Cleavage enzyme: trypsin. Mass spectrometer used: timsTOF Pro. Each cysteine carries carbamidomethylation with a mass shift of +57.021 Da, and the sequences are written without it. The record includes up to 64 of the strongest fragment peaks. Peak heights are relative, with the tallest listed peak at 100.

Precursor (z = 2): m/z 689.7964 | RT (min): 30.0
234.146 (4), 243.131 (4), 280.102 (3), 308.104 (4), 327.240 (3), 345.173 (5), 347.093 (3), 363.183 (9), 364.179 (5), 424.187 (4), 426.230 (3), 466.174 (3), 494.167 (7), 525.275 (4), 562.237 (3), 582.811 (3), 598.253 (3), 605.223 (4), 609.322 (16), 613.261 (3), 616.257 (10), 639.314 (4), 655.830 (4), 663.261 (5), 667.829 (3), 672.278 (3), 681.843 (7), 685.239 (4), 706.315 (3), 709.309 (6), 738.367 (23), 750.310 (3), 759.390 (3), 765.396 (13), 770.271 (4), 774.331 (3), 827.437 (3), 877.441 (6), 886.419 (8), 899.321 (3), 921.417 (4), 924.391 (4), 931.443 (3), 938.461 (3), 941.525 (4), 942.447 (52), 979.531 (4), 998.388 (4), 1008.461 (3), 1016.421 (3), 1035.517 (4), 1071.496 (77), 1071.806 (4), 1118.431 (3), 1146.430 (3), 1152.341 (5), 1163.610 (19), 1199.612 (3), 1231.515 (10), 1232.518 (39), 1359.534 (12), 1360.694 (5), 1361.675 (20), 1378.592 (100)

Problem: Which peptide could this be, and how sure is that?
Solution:
  FCEGFEFVESK (0.99)

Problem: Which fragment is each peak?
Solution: 234.146 [y2]; 363.183 [y3]; 609.322 [y5]; 738.367 [y6]; 942.447 [y8]; 1071.496 [y9]; 1231.515 [y10]; 616.257 [y10^2]; 308.104 [b2]; 494.167 [b4]; 770.271 [b6]; 1016.421 [b8]; 345.173 [y3-H2O]; 899.321 [b7-H2O]; 998.388 [b8-H2O]; 466.174 [a4]; 1378.592 [parent]; 424.187 [int. FEF]

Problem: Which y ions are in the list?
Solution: y2, y3, y5, y6, y8, y9 and y10.

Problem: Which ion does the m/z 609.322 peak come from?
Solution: The peak at m/z 609.322 is the ion y5, which here means the last 5 residues (FVESK), charge 1+.

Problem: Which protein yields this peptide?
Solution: Conserved oligomeric Golgi complex subunit 6 (PDIGIT_LOCUS8008, A0A9W4UGJ7), residues 647 to 657.

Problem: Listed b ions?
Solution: b2, b4, b6 and b8.